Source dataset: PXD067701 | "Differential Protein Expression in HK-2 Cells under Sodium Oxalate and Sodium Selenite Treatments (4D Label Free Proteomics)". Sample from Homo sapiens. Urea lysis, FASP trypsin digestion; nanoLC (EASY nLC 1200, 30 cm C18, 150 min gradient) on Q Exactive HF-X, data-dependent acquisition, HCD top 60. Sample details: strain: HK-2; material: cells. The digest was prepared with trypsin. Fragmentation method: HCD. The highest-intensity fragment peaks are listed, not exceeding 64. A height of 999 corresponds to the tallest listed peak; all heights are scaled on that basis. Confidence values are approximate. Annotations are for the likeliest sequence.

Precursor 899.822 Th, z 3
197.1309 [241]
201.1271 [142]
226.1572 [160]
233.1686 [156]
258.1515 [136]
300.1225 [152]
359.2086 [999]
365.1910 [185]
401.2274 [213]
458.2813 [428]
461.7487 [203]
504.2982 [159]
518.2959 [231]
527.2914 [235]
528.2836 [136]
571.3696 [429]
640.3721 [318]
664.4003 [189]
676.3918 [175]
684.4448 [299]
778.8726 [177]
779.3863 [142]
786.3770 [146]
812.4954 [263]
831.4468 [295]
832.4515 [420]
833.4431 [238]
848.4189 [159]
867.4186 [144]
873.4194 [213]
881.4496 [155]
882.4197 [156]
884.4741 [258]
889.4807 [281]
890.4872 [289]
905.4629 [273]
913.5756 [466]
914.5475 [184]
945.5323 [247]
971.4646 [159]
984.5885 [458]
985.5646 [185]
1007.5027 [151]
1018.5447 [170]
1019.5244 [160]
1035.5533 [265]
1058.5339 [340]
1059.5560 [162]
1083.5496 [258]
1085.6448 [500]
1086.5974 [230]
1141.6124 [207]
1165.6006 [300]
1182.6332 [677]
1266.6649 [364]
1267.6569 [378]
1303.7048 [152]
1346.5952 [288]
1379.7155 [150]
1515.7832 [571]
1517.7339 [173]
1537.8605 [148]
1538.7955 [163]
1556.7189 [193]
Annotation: 359.2086 y3 | 458.2813 y4 | 571.3696 y5 | 684.4448 y6 | 812.4954 y7 | 984.5885 y9 | 1085.6448 y10 | 1303.7048 y12 | 1515.7832 y14 | 197.1309 b2 | 461.7487 b8²⁺ | 1035.5533 b9 | 518.2959 b9²⁺ | 1182.6332 b10 | 1007.5027 b18²⁺ | 905.4629 b8-NH3 | 1018.5447 b9-NH3 | 1165.6006 b10-NH3 | 848.4189 b15-H2O²⁺ | 300.1225 internal PDS
Putative peptide: VPLPTYHNLFPDSMTATQLLVPSR
P(correct): 0.90
Close rivals: none
Mods: none; Formula: C123H193N31O35S; Share of listed intensity explained: 42%; Cleavages seen: 12 of 23; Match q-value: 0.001; Protein: RNA-binding protein 39 (RBM39, Q14498); Protein positions: 506-529; Termini: one end was not made by the enzyme